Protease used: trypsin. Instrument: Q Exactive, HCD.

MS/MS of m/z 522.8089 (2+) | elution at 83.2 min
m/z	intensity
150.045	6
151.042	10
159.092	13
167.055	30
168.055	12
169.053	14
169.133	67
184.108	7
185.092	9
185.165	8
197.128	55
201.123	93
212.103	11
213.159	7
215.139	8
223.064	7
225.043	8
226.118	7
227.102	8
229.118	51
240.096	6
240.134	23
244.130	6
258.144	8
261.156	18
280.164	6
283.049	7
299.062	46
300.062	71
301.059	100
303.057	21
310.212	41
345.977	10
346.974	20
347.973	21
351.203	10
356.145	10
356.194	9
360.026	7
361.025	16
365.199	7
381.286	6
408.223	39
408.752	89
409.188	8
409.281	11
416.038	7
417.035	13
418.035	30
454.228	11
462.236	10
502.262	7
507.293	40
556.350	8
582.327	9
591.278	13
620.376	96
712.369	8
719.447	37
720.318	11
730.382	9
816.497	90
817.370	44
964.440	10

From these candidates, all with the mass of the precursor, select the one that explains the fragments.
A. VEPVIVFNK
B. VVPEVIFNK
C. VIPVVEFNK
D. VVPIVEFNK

Result: A, VEPVIVFNK.

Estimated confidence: 99%
Marked peaks: 201.12 a2, 229.12 b2, 244.13 y2-NH3, 261.16 y2, 310.21 internal PVI, 408.22 y3, 408.75 y7++, 409.28 internal PVIV, 507.29 y4, 556.35 internal PVIVF, 620.38 y5, 719.45 y6, 816.50 y7